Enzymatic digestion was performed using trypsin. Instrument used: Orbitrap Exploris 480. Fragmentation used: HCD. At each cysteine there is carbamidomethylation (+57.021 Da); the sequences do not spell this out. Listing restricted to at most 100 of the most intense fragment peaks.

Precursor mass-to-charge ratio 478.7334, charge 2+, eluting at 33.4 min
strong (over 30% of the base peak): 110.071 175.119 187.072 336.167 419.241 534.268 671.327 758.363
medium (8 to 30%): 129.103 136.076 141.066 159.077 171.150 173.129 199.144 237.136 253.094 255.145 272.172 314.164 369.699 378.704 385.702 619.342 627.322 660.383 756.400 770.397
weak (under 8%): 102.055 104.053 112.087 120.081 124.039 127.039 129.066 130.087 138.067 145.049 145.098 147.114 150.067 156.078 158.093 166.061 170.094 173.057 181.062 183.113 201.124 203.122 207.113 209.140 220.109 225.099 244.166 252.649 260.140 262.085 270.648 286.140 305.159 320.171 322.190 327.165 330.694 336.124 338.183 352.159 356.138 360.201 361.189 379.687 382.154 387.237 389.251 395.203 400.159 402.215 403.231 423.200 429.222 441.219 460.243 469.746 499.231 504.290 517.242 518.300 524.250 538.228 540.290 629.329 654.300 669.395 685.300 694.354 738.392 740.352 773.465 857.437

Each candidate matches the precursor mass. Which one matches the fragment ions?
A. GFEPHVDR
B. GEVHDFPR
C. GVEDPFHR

Answer: B

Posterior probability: 0.99
Peaks accounted for: {"336.167": "y5²⁺", "110.071": "Imm-H", "534.268": "y4", "419.241": "y3", "671.327": "y5", "187.072": "b2", "175.119": "y1", "159.077": "a2", "385.702": "y6²⁺", "770.397": "y6", "272.172": "y2", "253.094": "int. HD", "255.145": "y2-NH3", "237.136": "int. VH", "538.228": "b5", "441.219": "y7-H2O²⁺", "209.140": "int. VH-CO", "395.203": "a4", "400.159": "int. HDF", "102.055": "Imm-E", "112.087": "Imm-R-NH3", "352.159": "int. VHD", "158.093": "y1-NH3", "402.215": "y3-NH3", "423.200": "b4", "120.081": "Imm-F", "685.300": "b6", "654.300": "y5-NH3", "327.165": "y5-H2O²⁺", "225.099": "int. HD-CO", "517.242": "y4-NH3", "286.140": "b3", "499.231": "int. VHDF"}